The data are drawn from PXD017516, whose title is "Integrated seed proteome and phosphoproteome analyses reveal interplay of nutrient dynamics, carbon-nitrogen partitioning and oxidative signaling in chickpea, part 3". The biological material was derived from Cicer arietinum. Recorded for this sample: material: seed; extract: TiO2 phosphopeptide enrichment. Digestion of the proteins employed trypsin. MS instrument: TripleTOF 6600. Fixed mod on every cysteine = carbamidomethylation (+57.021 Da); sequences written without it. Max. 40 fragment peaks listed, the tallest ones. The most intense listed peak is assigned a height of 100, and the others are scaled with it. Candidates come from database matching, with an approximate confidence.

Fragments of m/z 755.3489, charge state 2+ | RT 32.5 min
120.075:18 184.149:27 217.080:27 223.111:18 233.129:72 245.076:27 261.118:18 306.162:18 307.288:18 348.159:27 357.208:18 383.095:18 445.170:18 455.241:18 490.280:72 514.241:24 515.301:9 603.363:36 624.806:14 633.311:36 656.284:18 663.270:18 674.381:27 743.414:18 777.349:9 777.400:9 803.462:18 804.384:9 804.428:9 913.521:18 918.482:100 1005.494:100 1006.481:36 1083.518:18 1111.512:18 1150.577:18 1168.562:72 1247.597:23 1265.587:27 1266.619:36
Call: DEPYSDEAIALMR
Conf.: secure
Other candidates: none close
Modifications: none; Elemental formula: C64H100N16O24S; Monoisotopic mass: 1508.6817 Da; Mass error: +1.0 ppm; Bond coverage: 6 of 12; Protein match: Ribonuclease (LOC101488993, A0A1S2YD23); Position in protein: 626-638; Taxon: Cicer arietinum; Observed mass: 1508.683 Da; Residues whose order the peaks leave open: D1-E2, S5-A8, A10-L11, M12-R13
Matched peaks: a2 217.080 | b2 245.076 | y2 306.162 | y4 490.280 | y5 603.363 | y11-NH3++ 624.806 | y11++ 633.311 | y9 1005.494 | y10 1168.562 | y11-H2O 1247.597